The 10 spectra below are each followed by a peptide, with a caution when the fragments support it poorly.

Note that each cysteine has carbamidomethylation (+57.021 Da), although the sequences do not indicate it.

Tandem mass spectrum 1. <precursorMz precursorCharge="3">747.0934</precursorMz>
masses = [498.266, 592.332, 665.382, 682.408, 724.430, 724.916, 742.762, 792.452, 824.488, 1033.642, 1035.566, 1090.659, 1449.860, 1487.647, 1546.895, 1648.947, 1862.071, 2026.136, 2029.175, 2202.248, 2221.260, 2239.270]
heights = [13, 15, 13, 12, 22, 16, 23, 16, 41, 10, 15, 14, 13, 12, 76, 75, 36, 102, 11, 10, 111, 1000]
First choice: LTYK[+86.0368]TVSGVNGPLVILDHVK
Confidence: low
Assigned peaks:
mz,ion
2239.270,prec
1546.895,y(15)
824.488,y(16)^2+
1862.071,y(17)
724.430,y(6)
792.452,b(6)
1035.566,b(9)
592.332,b(4)
1090.659,y(10)
498.266,y(4)
1033.642,y(9)

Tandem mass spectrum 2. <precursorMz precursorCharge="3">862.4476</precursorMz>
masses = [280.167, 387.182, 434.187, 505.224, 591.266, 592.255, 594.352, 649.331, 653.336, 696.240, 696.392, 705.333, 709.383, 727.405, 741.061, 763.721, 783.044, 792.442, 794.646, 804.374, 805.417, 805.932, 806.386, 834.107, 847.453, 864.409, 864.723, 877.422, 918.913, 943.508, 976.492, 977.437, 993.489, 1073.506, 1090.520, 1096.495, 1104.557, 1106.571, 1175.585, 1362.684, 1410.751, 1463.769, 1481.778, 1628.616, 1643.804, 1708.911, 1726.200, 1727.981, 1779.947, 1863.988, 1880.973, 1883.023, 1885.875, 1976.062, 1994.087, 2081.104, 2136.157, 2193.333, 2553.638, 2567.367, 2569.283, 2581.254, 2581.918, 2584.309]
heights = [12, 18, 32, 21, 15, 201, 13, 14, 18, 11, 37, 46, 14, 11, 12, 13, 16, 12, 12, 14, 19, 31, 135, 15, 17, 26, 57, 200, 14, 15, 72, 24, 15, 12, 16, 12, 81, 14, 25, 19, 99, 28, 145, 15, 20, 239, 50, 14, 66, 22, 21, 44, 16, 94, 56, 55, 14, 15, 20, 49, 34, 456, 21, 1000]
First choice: K[+72.0211]QSKPVTTPEEIAQVATISAN[+0.9840]GDK
Confidence: low
Assigned peaks:
mz,ion
1708.911,b(15)
592.255,y(6)
877.422,y(9)
1481.778,b(13)
806.386,y(8)
1410.751,b(12)
1976.062,b(18)-H2O
1104.557,y(11)
976.492,y(10)
1779.947,b(16)
1994.087,b(18)
2081.104,b(19)
705.333,y(7)
434.187,y(4)
1463.769,b(13)-H2O
864.409,y(17)-NH3^2+
1175.585,y(12)
1880.973,b(17)
505.224,y(5)
1643.804,y(16)
805.417,b(14)^2+
649.331,b(11)^2+

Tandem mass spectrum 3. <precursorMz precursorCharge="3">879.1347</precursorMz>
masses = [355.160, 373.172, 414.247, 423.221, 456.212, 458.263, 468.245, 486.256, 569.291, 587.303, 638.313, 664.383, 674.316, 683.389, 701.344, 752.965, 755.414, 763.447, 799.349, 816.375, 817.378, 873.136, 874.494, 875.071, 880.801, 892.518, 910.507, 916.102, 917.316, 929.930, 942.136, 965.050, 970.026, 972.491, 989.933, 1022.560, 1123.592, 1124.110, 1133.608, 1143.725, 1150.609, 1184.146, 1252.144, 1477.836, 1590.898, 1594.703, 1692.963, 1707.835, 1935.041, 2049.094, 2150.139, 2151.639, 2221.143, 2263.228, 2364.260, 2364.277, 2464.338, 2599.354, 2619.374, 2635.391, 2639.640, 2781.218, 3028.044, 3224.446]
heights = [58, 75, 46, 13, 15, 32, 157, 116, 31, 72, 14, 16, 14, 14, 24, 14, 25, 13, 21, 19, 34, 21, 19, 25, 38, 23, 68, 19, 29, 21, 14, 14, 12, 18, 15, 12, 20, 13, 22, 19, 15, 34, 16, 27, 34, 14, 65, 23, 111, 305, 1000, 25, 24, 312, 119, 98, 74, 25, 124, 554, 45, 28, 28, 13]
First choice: GDVTITNDGATILK[+86.0368]QMQVLHPAAR
Confidence: fairly high
Calculated mass: 2634.3799 Da
Assigned peaks:
mz,ion
2150.139,y(19)
2635.391,prec
2263.228,y(20)
2049.094,y(18)
468.245,b(5)-H2O
486.256,b(5)
1935.041,y(17)
2364.277,y(21)
373.172,b(4)
587.303,b(6)
910.507,y(16)^2+
355.160,b(4)-H2O
414.247,y(4)
1590.898,y(13)
458.263,a(5)
569.291,b(6)-H2O
1477.836,y(12)
701.344,b(7)
1133.608,y(10)-NH3
799.349,b(8)-NH3
873.136,prec-H2O^3+
1123.592,y(20)-NH3^2+
816.375,b(8)
874.494,y(8)-NH3
664.383,y(6)
1150.609,y(10)
763.447,y(7)
1022.560,y(9)

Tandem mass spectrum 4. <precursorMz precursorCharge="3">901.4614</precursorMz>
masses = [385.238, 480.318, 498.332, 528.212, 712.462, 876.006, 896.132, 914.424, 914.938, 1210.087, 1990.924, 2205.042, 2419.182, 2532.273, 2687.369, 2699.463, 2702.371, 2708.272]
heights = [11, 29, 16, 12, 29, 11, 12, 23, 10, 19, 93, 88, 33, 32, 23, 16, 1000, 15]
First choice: GILTLK[+114.0429]YPIEHGIVTNWDDM[+15.9949]EK
Confidence: very low
Runners-up: GILTLKYPIEHGIVTNWDDM[+15.9949]EK[+114.0429] (very low)
Same sequence; the site is what is uncertain.
Assigned peaks for the leading candidate:
mz,ion
2702.371,prec
2205.042,y(17)
2419.182,y(19)
2532.273,y(20)
480.318,b(5)-H2O
1210.087,y(19)^2+
498.332,b(5)

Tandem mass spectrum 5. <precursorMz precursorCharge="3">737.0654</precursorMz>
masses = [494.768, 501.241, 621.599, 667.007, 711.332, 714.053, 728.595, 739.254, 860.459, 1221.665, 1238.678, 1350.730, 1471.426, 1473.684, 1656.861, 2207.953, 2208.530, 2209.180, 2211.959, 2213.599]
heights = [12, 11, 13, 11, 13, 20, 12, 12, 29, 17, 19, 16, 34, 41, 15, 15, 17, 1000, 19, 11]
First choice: APIGK[+86.0368]HFGDVLQPAKPEYR
Confidence: very low
Assigned peaks:
mz,ion
2209.180,prec
860.459,y(7)
1221.665,b(11)
1656.861,y(14)
494.768,y(8)^2+

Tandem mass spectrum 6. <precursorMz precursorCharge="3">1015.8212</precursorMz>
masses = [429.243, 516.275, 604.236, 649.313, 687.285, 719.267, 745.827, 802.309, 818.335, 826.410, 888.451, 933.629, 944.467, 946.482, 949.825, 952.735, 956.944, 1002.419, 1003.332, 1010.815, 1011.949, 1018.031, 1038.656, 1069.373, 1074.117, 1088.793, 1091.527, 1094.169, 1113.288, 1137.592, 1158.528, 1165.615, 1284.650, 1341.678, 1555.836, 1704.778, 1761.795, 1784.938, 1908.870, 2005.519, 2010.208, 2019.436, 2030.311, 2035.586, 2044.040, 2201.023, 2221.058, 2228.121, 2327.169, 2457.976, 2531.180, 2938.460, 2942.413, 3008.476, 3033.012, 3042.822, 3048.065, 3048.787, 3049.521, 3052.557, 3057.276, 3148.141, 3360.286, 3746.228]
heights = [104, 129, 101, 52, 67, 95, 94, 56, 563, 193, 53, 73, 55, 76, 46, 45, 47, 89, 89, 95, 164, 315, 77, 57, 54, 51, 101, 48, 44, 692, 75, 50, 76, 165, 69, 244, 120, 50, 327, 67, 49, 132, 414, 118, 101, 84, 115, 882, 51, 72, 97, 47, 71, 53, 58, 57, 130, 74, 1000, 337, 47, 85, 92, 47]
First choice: MDATANDVPSPYEVK[+86.0368]GFPTIYFSPANK
Confidence: low
Assigned peaks:
mz,ion
2228.121,y(19)
1137.592,y(10)
818.335,b(8)
1908.870,b(17)
1704.778,b(15)
826.410,y(7)
1341.678,y(12)
516.275,y(5)
1761.795,b(16)
429.243,y(4)
2044.040,y(17)
604.236,b(6)
719.267,b(7)
1002.419,b(10)
1284.650,y(11)
2327.169,y(20)

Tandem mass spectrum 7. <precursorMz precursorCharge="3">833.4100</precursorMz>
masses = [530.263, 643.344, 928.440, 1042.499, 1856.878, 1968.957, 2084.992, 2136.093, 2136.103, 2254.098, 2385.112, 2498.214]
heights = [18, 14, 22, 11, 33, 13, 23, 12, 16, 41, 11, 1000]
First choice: IMGLDLPDGGHLTHGYMSDVK[+86.0368]R
Confidence: very low
Assigned peaks:
mz,ion
2498.214,prec
2254.098,y(20)
928.440,y(16)^2+
530.263,b(5)
643.344,b(6)
1968.957,y(17)
1042.499,y(18)^2+
2385.112,y(21)

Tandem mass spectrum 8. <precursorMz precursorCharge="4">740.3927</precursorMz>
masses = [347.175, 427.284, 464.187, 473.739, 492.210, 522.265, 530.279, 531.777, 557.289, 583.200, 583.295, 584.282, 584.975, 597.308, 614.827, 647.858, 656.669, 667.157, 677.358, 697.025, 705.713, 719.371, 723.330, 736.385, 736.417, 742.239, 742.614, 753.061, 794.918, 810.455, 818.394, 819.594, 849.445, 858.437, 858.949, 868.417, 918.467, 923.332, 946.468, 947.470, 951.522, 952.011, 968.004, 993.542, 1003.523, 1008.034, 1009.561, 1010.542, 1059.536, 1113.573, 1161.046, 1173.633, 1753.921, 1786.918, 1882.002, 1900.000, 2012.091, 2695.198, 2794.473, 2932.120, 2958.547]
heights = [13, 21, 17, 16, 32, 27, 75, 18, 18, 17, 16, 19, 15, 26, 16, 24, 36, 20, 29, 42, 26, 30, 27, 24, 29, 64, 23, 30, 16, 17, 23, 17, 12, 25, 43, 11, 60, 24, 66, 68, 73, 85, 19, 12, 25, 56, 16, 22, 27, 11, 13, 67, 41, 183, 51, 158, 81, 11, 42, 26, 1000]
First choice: YSLKPNDQILAEDK[+86.0368]HKELFDELVK
Confidence: very low
Runners-up: YSLKPNDQILAEDKHK[+86.0368]ELFDELVK (very low); YSLKPNDQILAEDKHKELFDELVK[+86.0368] (very low)
Same sequence; the site is what is uncertain.
Assigned peaks for the leading candidate:
mz,ion
2958.547,prec
1786.918,y(14)
1900.000,y(15)
530.279,b(9)^2+
947.470,b(8) iso1
946.468,b(8)
918.467,a(8)
1882.002,y(15)-H2O
2794.473,b(23)-H2O
736.417,y(11)^2+
1059.536,b(9)
858.437,y(13)^2+
818.394,b(7)
473.739,b(8)^2+
849.445,y(13)-H2O^2+

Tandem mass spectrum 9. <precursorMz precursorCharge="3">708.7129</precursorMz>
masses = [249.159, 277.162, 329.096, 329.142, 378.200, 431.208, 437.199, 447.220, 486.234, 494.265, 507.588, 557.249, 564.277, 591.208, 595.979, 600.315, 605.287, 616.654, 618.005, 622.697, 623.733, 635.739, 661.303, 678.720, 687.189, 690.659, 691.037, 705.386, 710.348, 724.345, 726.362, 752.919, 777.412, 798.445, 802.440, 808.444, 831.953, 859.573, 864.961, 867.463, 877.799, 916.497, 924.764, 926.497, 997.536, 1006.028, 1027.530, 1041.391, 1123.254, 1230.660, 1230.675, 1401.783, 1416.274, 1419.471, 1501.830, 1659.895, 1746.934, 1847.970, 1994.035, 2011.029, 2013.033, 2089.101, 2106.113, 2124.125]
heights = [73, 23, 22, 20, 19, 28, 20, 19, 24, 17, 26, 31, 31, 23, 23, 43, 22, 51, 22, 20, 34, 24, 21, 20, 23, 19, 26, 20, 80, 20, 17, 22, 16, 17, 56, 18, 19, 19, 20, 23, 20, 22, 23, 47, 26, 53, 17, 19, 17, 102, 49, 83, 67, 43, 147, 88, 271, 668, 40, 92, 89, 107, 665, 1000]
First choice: IYTSGTTGLPK[+86.0368]AATINHHR
Confidence: low
Assigned peaks:
mz,ion
2124.125,prec
1847.970,y(17)
1746.934,y(16)
1501.830,y(13)
2011.029,y(18)
1659.895,y(15)
249.159,a(2)
1006.028,y(18)^2+
1230.675,y(10)
1994.035,y(18)-NH3
605.287,b(6)-H2O
724.345,b(7)
864.961,y(16)-H2O^2+
378.200,b(3)
447.220,b(4)-H2O
777.412,y(6)

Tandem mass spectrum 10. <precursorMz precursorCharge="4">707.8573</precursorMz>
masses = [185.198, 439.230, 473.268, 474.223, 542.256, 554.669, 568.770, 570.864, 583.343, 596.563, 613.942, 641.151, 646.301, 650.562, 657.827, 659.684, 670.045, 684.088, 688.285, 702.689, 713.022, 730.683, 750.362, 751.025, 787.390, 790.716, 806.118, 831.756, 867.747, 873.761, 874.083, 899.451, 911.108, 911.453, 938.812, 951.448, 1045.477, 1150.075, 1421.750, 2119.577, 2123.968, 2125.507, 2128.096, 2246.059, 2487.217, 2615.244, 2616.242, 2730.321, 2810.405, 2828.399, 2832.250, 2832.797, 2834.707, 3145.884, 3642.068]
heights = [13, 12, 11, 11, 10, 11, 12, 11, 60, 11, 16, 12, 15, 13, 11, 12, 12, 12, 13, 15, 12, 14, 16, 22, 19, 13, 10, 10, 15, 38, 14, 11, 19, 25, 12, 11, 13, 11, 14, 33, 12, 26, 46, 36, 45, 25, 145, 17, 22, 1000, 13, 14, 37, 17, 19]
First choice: unknown

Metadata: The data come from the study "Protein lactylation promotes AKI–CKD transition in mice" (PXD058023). This one is from Mus musculus. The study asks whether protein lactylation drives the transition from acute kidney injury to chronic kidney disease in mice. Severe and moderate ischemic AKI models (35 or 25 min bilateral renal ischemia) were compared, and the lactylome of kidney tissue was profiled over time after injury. Proteins were cut into peptides with trypsin. Mass spectrometer: timsTOF Pro. Fragment peaks have been charge-reduced to 1+ wherever their charge could be determined.